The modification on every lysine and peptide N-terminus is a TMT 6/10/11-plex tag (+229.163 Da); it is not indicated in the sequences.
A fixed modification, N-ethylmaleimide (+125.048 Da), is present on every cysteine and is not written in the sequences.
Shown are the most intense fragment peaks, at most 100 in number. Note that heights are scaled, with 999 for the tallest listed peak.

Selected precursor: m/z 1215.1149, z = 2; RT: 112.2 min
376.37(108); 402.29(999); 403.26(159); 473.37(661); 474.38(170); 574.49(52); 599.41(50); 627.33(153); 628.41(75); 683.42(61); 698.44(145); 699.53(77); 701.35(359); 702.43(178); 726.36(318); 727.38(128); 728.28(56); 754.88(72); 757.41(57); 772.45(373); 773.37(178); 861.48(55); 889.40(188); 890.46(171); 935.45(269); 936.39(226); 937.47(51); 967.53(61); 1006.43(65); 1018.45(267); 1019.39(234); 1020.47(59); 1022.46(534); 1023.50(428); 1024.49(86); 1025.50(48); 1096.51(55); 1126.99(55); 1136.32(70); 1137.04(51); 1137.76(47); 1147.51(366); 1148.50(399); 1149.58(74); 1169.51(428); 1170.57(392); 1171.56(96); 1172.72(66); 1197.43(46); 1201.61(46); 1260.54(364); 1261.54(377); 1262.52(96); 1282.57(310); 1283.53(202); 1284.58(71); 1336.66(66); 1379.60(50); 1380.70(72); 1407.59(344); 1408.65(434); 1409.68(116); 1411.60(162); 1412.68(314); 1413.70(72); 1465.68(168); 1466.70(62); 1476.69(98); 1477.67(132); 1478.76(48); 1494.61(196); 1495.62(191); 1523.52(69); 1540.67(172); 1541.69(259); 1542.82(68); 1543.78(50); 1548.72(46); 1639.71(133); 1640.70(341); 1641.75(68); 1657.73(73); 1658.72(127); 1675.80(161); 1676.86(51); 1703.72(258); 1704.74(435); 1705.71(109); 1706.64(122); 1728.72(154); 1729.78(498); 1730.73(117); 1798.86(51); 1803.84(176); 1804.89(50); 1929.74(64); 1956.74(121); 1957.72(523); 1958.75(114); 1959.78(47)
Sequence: GDPQVYEELFSYACPK - 0.99
PTMs: only the fixed ones
Calculated monoisotopic mass: 2428.2026 Da
Precursor error: +5.2 ppm
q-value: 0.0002
Taxon: Mus musculus
Precursor neutral mass: 2428.215 Da
Fragment assignments:
- 376.37: y(1)
- 402.29: b(2)
- 403.26: b(2) iso1
- 473.37: y(2)
- 474.38: y(2) iso1
- 599.41: a(4)
- 627.33: b(4)
- 628.41: b(4) iso1
- 683.42: y(3)-18
- 698.44: a(5)
- 701.35: y(3)
- 702.43: y(3) iso1
- 726.36: b(5)
- 727.38: b(5) iso1
- 772.45: y(4)
- 773.37: y(4) iso1
- 861.48: a(6)
- 889.40: b(6)
- 935.45: y(5)
- 1018.45: b(7)
- 1022.46: y(6)
- 1023.50: y(6) iso1
- 1147.51: b(8)
- 1169.51: y(7)
- 1170.57: y(7) iso1
- 1260.54: b(9)
- 1282.57: y(8)
- 1283.53: y(8) iso1
- 1379.60: a(10)
- 1407.59: b(10)
- 1411.60: y(9)
- 1476.69: b(11)-18
- 1477.67: b(11)-17
- 1478.76: b(11)-17 iso1
- 1494.61: b(11)
- 1495.62: b(11) iso1
- 1540.67: y(10)
- 1639.71: b(12)-18
- 1640.70: b(12)-17
- 1641.75: b(12)-17 iso1
- 1657.73: b(12)
- 1703.72: y(11)
- 1728.72: b(13)
- 1956.74: b(14)

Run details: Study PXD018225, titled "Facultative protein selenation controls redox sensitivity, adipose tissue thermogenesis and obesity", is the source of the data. The sample material stems from Mus musculus. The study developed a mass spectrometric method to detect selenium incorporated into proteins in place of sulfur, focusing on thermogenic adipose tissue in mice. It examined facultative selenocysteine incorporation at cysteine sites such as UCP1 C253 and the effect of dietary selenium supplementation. The peptides come from proteins digested with trypsin. The peptide ions were fragmented by CID; the mass spectrometer was LTQ Orbitrap Velos. The fragment scans are low resolution (about ±0.5 m/z).